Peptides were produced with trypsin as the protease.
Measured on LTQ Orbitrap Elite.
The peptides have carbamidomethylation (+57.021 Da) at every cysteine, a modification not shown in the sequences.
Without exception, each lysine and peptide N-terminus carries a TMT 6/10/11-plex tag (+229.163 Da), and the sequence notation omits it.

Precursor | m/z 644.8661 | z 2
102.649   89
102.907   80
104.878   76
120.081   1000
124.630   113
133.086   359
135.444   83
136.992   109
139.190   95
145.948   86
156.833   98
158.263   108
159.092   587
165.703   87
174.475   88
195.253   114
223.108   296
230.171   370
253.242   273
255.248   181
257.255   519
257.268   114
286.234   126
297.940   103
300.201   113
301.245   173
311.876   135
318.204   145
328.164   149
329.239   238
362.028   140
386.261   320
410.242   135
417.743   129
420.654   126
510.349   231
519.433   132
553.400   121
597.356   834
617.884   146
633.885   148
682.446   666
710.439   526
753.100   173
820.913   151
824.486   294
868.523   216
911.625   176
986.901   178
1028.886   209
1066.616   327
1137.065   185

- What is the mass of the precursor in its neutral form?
  Neutral mass: 1287.718 Da; formula: (m/z − 1.00728) × 2.

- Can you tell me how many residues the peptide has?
  Residues: 10.

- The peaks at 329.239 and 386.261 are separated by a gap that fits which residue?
  The step is 57.022; glycine (G) has residue mass 57.021 and matches it.

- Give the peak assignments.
  120.081 (F immonium), 159.092 (W immonium), 223.108 (y2), 230.171 (tag ion), 301.245 (a1), 329.239 (b1), 386.261 (b2), 597.356 (b4), 682.446 (a5), 710.439 (b5), 1066.616 (b8)

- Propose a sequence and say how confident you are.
  VGPNLWGLFG, almost certain, 98%